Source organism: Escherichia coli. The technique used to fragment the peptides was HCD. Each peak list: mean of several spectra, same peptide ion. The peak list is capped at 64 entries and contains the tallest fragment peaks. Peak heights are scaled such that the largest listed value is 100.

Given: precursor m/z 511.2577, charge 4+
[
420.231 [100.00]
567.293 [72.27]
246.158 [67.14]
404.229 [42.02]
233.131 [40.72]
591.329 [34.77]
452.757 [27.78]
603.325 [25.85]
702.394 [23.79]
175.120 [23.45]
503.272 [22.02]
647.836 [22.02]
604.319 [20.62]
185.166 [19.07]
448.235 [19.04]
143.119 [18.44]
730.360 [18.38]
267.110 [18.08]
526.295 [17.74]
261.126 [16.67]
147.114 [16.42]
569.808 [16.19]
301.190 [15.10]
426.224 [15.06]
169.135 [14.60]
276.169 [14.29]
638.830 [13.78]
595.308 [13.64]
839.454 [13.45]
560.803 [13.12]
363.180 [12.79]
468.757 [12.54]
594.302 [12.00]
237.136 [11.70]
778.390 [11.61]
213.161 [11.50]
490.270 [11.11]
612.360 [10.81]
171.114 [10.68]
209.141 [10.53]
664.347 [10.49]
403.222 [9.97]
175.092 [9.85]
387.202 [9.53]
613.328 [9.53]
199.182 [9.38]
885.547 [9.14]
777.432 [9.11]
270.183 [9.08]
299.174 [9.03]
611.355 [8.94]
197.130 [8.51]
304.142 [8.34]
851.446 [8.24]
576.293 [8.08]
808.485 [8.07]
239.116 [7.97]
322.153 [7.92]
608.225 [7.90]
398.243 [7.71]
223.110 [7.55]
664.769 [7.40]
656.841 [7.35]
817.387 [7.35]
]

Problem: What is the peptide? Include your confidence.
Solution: HEATRPLVFSSSYYQTR
Certainty: 0.99

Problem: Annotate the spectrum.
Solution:
567.29	y(4)
404.23	y(3)
452.76	b(8)++
175.12	y(1)
647.84	b(12)-H2O++
604.32	b(11)-H2O++
730.36	y(5)
267.11	b(2)
526.30	b(9)++
569.81	b(10)++
276.17	y(2)
560.80	b(10)-H2O++
403.22	b(7)++
387.20	y(3)-NH3
613.33	b(11)++
239.12	a(2)
656.84	b(12)++
817.39	y(6)

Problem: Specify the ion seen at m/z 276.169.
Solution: The ion y(2) accounts for m/z 276.169: the last 2 residues (TR), charge 1+.

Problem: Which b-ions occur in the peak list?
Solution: b2, b7, b8, b9, b10, b11 and b12.